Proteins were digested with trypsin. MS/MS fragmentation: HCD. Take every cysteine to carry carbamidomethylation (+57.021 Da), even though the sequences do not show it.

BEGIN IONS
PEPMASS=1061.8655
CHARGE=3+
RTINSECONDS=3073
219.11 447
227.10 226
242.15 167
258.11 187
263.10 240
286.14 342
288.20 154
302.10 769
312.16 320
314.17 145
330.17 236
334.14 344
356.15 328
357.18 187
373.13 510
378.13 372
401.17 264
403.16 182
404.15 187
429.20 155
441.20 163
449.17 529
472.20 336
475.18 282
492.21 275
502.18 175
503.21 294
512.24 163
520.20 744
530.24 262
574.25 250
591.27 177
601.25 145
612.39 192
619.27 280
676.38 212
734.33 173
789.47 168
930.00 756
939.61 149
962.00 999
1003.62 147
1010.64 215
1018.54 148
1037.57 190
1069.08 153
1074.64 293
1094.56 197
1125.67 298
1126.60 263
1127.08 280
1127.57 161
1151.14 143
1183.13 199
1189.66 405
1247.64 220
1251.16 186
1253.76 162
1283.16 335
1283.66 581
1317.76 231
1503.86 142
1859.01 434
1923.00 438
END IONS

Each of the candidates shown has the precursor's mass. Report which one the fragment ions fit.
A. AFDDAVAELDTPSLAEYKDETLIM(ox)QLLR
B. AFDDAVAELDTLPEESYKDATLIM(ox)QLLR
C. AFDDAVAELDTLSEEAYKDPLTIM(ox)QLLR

Selected: B, AFDDAVAELDTLPEESYKDATLIM(ox)QLLR. Tally of matched b and y ions: 14 for A, 19 for B and 16 for C.

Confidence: 99%
Annotation:
  288.20 y2
  676.38 y5
  789.47 y6
  1003.62 y8
  1074.64 y9
  1189.66 y10
  1317.76 y11
  1923.00 y16
  962.00 y16++
  1018.54 y17++
  1069.08 y18++
  1183.13 y20++
  1247.64 y21++
  1283.16 y22++
  219.11 b2
  334.14 b3
  449.17 b4
  520.20 b5
  619.27 b6
  939.61 y8-CH4SO
  1010.64 y9-CH4SO
  1125.67 y10-CH4SO
  1253.76 y11-CH4SO
  1503.86 y13-CH4SO
  1859.01 y16-CH4SO
  930.00 y16-CH4SO++
  1251.16 y22-CH4SO++
  601.25 b6-H2O
  492.21 a5
  242.15 internal AVA
  286.14 internal DAV
  302.10 internal DDA
  312.16 internal LDT-H2O
  314.17 internal AEL
  330.17 internal LDT
  356.15 internal PEE
  378.13 internal FDD
  401.17 internal DDAV
  429.20 internal AELD
  1283.66 y22++ isotope